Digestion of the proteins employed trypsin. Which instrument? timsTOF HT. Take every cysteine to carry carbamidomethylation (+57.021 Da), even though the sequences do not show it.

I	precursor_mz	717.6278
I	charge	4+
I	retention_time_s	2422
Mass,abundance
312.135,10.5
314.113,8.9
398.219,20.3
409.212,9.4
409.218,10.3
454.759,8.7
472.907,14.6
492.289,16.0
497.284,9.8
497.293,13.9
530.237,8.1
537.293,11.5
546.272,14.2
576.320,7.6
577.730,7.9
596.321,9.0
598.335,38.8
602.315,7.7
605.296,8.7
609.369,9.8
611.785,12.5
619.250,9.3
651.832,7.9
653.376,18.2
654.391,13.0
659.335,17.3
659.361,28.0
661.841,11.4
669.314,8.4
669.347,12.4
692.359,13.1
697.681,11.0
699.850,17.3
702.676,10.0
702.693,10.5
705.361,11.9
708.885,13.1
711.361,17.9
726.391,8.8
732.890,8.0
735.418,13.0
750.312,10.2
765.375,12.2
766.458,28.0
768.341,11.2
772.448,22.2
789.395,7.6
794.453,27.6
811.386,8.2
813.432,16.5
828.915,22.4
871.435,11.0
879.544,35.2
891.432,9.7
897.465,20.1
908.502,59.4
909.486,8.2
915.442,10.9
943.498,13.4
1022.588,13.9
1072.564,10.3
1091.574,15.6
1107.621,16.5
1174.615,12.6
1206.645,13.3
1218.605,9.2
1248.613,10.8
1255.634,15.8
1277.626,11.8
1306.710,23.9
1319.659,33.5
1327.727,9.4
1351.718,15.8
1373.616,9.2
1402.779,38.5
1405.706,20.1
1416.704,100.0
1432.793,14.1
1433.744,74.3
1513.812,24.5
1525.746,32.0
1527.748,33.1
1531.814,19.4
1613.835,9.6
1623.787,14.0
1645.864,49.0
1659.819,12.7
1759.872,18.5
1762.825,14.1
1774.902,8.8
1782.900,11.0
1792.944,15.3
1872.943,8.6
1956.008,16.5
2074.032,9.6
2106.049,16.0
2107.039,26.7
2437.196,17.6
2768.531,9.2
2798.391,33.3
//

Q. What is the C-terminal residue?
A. R, arginine.

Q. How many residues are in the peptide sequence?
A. 25 residues long.

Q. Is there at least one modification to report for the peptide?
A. Yes. Modification list: oxidation on M16.

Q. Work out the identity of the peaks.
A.
y3 409.218
y4 546.272
y5 659.361
y6 772.448
y8 943.498
y10 1218.605
y11 1319.659
y12 1416.704
y12^3+ 472.907
y15 1759.872
y18 2074.032
b3 398.219
b4 497.284
b5 598.335
b7 794.453
b8 908.502
b8^2+ 454.759
b13^2+ 726.391
y12-18^2+ 699.850
y13-17 1527.748
y15-18^2+ 871.435
y16-64 1782.900
y16-17^2+ 915.442
y24-18^2+ 1351.718
b10-17 1091.574
b11-18^2+ 596.321
b13-18 1433.744
b14-17 1531.814
a7 766.458

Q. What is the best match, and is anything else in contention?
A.
1. FIHVTPVNLSTNQPTM[+15.9949]QGNIIHAYR	high, 99%

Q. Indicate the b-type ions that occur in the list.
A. b3, b4, b5, b7, b8 and b13.

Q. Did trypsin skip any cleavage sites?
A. No missed cleavages.

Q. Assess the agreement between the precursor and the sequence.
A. The m/z calculates to 717.6210, so the error is +9.5 ppm.

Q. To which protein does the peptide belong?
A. T9SS C-terminal target domain-containing protein (D1632_03715, A0A3M7LG42), residues 67 to 91.